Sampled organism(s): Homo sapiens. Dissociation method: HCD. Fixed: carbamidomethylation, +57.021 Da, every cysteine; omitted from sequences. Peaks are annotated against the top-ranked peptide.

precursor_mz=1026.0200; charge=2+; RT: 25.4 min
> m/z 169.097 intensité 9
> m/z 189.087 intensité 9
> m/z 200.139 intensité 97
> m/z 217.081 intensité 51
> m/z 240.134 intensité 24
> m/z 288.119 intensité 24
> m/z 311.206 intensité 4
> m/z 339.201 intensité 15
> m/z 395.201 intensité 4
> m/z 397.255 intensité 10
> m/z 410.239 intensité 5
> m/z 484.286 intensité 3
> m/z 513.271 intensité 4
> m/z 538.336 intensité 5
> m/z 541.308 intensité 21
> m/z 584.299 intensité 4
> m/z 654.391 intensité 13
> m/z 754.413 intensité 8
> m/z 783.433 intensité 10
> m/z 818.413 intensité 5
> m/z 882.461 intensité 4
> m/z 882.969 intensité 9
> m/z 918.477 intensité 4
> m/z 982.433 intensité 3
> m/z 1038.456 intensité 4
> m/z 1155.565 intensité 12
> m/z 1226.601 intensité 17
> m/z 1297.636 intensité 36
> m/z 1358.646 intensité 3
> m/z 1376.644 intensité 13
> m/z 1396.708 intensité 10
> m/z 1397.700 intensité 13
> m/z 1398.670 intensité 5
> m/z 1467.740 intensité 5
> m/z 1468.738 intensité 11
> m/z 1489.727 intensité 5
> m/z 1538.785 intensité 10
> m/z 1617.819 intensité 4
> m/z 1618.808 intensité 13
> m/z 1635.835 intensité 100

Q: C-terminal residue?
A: Residue: lysine (K).

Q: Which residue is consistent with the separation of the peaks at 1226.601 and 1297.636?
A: Gap: 71.035 | Match: alanine (A) | Residue mass: 71.037

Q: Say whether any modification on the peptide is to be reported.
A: No, none to report.

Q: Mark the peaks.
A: 169.097: int(PA), 189.087: a2, 200.139: int(AK), 217.081: b2, 240.134: int(PAA), 288.119: b3, 339.201: int(PAAV), 395.201: int(IGSH), 397.255: y3, 410.239: int(PAAVA), 484.286: y4, 513.271: b5, 541.308: y5, 584.299: b6, 654.391: y6, 754.413: b8, 783.433: y7, 818.413: y16(2+), 882.461: y17(2+), 1155.565: y10, 1226.601: y11, 1297.636: y12, 1396.708: y13, 1397.700: y13+i, 1467.740: y14, 1538.785: y15, 1617.819: y16-18, 1618.808: y16-17, 1635.835: y16

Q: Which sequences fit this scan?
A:
  SEAKPAAVAAENEEIGSHIK (confident)